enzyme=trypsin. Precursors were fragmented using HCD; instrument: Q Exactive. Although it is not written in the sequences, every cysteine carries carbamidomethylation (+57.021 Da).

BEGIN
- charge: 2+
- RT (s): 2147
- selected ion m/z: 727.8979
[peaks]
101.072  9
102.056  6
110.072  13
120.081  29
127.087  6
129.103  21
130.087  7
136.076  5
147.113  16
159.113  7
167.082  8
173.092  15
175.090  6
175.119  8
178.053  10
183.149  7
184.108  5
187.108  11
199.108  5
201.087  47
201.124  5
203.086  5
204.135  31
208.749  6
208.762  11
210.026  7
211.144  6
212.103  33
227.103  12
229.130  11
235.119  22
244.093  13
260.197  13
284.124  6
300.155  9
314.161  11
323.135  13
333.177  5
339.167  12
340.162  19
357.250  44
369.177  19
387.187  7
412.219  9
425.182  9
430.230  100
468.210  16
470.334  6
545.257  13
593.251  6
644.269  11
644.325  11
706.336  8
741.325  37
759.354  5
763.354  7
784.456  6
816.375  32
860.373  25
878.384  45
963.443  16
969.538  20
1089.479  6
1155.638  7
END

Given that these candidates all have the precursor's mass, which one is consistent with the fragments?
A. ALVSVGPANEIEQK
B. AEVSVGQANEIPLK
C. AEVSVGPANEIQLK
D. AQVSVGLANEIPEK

B, sequence AEVSVGQANEIPLK. b and y ions matched in the spectrum: 1 for A, 10 for B, 7 for C and 1 for D.

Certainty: confident, 99%
Interpreted peaks: 101.072 immonium Q, 102.056 immonium E, 129.103 y1-H2O, 130.087 y1-NH3, 147.113 y1, 173.092 a2, 201.087 b2, 260.197 y2, 300.155 b3, 357.250 y3, 369.177 b4-H2O, 387.187 b4, 470.334 y4, 784.456 y7, 969.538 y9, 1155.638 y11
Probable co-eluting peptide: HPPCTLGDPNQFGDVDPEGK (3+, m/z 727.33): 204.135 y2, 235.119 b2, 333.177 y3, 430.230 y4, 545.257 y5, 593.251 b5, 644.325 y6, 706.336 b6, 759.354 y7, 763.354 b7, 816.375 y8, 878.384 b8, 963.443 y9, 1089.479 b10